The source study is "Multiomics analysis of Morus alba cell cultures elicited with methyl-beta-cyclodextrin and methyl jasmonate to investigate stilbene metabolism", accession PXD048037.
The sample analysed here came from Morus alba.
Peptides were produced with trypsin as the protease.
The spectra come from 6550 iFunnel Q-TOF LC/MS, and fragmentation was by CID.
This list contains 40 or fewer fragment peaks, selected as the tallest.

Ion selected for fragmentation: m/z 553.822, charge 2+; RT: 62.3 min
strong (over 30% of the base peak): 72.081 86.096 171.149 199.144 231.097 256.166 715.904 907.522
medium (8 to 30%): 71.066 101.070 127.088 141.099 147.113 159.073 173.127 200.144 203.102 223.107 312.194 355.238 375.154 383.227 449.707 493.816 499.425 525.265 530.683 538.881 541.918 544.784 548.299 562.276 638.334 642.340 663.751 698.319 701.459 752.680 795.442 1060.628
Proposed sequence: unidentified
Observed mass: 1105.629 Da